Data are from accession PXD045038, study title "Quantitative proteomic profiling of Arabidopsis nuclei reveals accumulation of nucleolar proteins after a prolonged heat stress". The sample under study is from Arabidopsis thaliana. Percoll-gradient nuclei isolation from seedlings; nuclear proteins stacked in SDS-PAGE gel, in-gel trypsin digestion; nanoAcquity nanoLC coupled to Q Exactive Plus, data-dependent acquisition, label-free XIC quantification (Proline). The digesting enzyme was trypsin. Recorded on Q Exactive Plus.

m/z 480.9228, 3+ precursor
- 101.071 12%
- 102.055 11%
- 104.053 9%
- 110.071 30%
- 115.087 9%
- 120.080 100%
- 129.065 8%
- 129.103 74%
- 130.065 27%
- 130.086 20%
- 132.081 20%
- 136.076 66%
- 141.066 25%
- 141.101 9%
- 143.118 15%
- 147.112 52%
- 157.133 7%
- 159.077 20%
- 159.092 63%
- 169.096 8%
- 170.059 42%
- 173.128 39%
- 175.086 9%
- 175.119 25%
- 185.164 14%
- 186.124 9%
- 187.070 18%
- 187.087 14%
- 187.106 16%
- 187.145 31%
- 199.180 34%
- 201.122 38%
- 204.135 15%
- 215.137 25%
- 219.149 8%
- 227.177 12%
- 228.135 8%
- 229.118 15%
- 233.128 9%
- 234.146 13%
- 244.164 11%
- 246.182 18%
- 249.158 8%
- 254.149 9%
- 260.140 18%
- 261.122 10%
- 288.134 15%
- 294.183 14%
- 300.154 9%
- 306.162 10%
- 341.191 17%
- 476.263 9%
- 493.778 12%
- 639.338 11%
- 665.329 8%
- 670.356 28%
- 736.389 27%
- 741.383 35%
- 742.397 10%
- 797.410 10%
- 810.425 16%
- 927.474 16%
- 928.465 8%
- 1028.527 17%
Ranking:
1) ADIITWASLEHGK: 0.99
Residues the ladder does not order: A1-D2, S8-E10
Peak identities: 147.112 y1+ +K; 204.135 y2+ +G; 341.191 y3+ +H; 670.356 y6+ +SLE; 741.383 y7+ +A; 927.474 y8+ +W; 1028.527 y9+ +T; 187.070 b2+ +AD; 300.154 b3+ +I; 129.103 y1-H2O+; 130.086 y1-NH3+; 186.124 y2-H2O+; 187.106 y2-NH3+; 159.077 a2+; 102.055 immonium E; 110.071 immonium H; 159.092 immonium W